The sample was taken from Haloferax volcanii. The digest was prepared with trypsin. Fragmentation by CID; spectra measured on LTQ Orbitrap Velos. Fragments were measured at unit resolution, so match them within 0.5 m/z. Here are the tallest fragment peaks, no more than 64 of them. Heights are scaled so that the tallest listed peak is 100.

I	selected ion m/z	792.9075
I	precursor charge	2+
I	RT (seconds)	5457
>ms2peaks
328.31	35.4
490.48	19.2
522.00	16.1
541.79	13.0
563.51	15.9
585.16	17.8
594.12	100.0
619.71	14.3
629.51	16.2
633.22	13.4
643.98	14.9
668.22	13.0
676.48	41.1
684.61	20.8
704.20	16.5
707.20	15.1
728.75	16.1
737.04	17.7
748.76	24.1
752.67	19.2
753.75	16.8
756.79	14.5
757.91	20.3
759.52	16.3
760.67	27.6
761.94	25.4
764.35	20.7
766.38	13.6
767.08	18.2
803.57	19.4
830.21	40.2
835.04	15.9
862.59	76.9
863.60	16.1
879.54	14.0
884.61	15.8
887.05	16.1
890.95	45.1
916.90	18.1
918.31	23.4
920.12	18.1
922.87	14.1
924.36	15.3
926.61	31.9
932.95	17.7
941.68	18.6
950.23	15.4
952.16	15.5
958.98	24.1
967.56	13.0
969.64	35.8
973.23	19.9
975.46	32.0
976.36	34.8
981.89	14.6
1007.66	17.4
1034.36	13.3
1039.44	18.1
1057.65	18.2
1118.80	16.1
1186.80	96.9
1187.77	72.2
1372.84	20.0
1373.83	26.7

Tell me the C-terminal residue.
Arginine, i.e. R.

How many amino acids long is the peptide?
15 amino acid residues.

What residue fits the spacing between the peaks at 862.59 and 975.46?
That is a gap of 112.87, so it matches leucine or isoleucine (L/I) (residue mass 113.08).

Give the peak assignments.
mz,ion
328.31,b3
490.48,y4
594.12,y11 2+
629.51,y12 2+
676.48,y6
862.59,y8
863.60,y8 iso1
975.46,y9
1186.80,y11
1187.77,y11 iso1
1372.84,y13

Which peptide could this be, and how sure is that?
LVDAPNLADGEAIMR
Confidence: 99%

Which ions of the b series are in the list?
b3.

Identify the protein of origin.
DNA repair and recombination protein RadA (radA, Q48328), residues 320 to 334.

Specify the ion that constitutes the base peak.
The ion observed at m/z 594.12 is y11 2+. It represents the last 11 residues (PNLADGEAIMR), charge 2+.